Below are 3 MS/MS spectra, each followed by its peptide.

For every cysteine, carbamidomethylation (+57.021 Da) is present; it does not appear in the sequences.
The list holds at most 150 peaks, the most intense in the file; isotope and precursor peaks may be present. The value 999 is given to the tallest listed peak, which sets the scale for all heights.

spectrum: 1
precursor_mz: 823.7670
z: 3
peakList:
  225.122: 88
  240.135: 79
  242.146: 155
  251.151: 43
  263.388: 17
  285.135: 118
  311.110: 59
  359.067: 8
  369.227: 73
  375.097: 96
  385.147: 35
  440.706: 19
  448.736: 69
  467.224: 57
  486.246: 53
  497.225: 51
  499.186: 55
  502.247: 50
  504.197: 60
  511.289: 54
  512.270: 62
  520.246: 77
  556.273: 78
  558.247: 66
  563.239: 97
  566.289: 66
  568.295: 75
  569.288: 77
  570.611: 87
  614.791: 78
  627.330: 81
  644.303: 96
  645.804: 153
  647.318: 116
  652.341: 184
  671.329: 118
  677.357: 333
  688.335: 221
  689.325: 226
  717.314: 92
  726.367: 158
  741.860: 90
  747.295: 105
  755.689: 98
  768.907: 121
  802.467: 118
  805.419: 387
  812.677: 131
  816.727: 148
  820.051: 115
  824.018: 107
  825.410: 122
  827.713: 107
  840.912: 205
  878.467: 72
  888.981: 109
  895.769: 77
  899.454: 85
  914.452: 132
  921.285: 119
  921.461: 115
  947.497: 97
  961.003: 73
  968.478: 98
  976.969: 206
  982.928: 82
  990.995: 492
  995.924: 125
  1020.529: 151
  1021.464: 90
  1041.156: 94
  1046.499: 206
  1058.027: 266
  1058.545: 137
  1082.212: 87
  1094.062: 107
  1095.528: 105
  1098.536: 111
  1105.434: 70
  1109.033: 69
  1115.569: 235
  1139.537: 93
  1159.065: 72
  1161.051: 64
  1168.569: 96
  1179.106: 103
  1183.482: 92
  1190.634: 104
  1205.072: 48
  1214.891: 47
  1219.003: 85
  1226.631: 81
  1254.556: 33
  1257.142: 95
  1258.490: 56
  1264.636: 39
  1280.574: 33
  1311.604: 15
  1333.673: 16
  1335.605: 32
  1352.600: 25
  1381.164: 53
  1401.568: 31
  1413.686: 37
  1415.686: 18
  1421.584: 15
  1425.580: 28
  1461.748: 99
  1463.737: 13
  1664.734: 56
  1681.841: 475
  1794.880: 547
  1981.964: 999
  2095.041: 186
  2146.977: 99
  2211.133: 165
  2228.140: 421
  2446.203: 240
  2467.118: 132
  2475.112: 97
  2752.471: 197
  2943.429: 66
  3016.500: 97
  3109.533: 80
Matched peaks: 677.357: y6; 805.419: y7 +Q; 1333.673: y12; 1461.748: y13 +Q; 1058.027: y18(2+); 2228.140: y19 +I; 242.146: b2 +LQ; 2095.041: b18; 566.289: y10-NH3(2+); 2211.133: y19-NH3; 225.122: b2-NH3; 878.467: b7-NH3; 1190.634: b10-NH3; 652.341: b11-H2O(2+)
Match: LQIQFQHLQANETLQNSTLSR
Reliability: very likely, 90%
Also possible: none
PTMs: none
Calculated mass: 2468.2772 Da
Intensity explained: 17%
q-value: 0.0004
Order taken from the database: L1-Q2, Q4-L8, A10-L14, N16-T18, L19-R21

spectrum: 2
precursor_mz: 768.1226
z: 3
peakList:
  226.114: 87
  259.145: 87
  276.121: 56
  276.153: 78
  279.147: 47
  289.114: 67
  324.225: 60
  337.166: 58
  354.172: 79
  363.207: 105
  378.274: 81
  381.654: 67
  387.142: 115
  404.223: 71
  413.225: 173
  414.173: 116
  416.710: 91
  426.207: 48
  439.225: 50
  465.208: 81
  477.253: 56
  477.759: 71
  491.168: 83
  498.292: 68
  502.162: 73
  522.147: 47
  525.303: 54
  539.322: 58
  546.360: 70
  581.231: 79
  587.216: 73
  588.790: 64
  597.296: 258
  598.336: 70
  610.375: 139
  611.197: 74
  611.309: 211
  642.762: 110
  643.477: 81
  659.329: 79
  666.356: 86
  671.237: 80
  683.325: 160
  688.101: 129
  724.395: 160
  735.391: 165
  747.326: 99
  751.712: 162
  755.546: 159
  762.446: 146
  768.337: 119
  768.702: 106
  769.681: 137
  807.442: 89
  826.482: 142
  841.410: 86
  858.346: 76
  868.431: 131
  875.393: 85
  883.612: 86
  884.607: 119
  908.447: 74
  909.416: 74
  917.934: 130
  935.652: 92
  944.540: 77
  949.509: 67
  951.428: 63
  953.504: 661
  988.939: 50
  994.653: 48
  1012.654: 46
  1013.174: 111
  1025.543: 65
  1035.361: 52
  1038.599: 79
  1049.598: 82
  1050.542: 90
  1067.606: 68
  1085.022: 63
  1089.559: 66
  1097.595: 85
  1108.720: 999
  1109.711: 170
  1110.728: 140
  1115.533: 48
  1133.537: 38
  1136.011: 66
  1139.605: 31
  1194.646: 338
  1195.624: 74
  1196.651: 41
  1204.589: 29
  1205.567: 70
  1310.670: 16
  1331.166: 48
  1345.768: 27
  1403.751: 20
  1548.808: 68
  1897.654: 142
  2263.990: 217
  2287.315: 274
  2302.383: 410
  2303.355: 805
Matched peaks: 755.546: y6; 378.274: y6(2+); 883.612: y7 +Q; 1108.720: y9 +PQ; 611.309: b5; 724.395: b6 +I; 413.225: b7(2+) +T; 953.504: b8 +Q; 477.253: b8(2+); 1194.646: b10 +IQ; 994.653: y8-NH3; 546.360: y9-NH3(2+); 610.375: y10-NH3(2+); 807.442: b7-H2O; 404.223: b7-H2O(2+); 762.446: precursor-NH3(3+); 354.172: internal QPQ
Match: LRPEDITQIQPQQLLLKLR
Reliability: very likely, 90%
Also possible: none
PTMs: none
Calculated mass: 2301.3532 Da
Intensity explained: 29%
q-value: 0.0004
Order taken from the database: L1-D5, I9-Q10, P11-Q12, L14-R19

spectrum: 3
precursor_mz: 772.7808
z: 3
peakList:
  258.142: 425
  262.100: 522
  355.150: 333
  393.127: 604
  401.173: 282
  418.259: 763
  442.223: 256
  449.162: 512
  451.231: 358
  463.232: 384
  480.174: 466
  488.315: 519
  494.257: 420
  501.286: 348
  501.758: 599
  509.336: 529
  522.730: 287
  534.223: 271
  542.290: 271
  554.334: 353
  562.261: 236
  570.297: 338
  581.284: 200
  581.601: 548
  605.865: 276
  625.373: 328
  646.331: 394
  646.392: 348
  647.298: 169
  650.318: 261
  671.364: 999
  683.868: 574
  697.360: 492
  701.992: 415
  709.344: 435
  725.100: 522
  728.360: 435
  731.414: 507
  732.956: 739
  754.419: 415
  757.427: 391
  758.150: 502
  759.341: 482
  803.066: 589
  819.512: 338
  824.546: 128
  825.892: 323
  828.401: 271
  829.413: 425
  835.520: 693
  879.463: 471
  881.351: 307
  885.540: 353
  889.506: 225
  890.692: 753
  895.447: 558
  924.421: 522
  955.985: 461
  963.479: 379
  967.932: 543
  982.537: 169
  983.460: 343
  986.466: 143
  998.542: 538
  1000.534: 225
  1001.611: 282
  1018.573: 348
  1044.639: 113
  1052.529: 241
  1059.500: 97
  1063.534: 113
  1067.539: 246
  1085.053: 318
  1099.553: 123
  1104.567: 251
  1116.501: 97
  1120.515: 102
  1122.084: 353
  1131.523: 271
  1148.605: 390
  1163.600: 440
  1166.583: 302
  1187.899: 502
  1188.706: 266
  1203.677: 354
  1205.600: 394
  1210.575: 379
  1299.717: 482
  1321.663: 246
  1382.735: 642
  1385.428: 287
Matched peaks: 488.315: y4; 625.373: y5 +H; 835.520: y7 +PL; 418.259: y7(2+); 998.542: b9; 1382.735: b13
Match: KLAQTLDLDVLGDVPLHLSIR
Reliability: very likely, 90%
Also possible: none
PTMs: none
Calculated mass: 2315.3213 Da
Intensity explained: 10%
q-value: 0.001
Order taken from the database: K1-D9, V10-D13, P15-L16, L18-R21

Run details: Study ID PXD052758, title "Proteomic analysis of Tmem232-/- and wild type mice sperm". Source species: Mus musculus. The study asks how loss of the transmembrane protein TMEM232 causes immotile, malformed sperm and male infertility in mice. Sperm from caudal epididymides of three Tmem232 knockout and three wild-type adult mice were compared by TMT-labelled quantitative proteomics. Proteolysis was carried out with trypsin. The measurements were made on timsTOF Pro. Note that fragments of known charge are reported as if singly charged.